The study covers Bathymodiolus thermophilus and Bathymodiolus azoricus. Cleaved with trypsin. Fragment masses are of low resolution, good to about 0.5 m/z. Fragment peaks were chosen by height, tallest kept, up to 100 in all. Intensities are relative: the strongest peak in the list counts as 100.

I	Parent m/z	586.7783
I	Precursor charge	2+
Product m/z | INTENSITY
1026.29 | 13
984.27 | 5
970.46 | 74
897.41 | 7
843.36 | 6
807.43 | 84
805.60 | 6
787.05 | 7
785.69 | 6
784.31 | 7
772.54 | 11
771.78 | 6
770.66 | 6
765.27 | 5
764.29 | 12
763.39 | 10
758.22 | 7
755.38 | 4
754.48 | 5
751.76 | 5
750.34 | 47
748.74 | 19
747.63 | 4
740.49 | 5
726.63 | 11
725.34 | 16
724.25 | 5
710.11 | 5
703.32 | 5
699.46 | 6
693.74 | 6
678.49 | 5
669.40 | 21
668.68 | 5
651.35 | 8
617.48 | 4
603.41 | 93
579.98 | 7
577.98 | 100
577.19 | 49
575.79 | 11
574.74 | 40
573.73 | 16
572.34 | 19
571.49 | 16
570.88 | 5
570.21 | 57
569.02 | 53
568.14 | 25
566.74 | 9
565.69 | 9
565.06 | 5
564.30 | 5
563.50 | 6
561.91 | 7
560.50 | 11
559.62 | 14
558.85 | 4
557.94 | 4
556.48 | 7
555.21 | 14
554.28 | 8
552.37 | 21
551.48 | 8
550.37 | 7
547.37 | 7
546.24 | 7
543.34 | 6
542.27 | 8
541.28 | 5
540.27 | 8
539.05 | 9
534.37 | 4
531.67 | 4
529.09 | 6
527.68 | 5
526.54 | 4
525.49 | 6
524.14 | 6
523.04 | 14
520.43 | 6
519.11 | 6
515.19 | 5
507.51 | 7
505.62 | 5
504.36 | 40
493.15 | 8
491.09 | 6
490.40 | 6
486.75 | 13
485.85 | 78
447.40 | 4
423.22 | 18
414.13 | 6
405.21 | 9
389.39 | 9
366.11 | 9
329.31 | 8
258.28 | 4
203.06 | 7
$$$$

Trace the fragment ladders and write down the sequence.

From precursor m/z 586.7783 and charge 2+, the neutral mass comes to 1171.542 Da.

y ions: C-terminus first, starting mass water plus a proton (19.018):
y(n) 389.39: +370.37 = an unresolved gap
y(n) 504.36: +114.97 = D
y(n) 603.41: +99.05 = V
y(n) 750.34: +146.93 = F
y(n) 807.43: +57.09 = G
y(n) 970.46: +163.03 = Y
How far from the last y ion to MH+? 202.09 = possibly A + M, or C + V, or D + S, or T + T (order not shown)

The b ions, taken from the N-terminus, build up from a proton (1.007):
b2 203.06: +202.05 = possibly A + M, or C + V, or D + S, or T + T (order not shown)
b3 366.11: +163.05 = Y
b4 423.22: +57.11 = G
b5 570.21: +146.99 = F
b6 669.40: +99.19 = V
b7 784.31: +114.91 = D
b8 897.41: +113.10 = L/I
b9 1026.29: +128.88 = E
Taking water and the last b ion from MH+ leaves 128.25 = K/Q

Sequence with mass gaps: <202.05>YGFVDLE(K/Q). I and L are not distinguished.

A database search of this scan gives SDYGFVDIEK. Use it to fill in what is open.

Gap 202.05 -> SD (202.059)
The whole peptide comes to 1171.540 Da, against 1171.542 measured.

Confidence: almost certain
Explained peaks: 203.06 (b2) | 366.11 (b3) | 389.39 (y3) | 405.21 (b4-H2O) | 423.22 (b4) | 485.85 (y8²⁺) | 504.36 (y4) | 542.27 (a5) | 570.21 (b5) | 577.98 (prec-H2O²⁺) | 603.41 (y5) | 651.35 (b6-H2O) | 669.40 (b6) | 750.34 (y6) | 784.31 (b7) | 807.43 (y7) | 897.41 (b8) | 970.46 (y8) | 1026.29 (b9)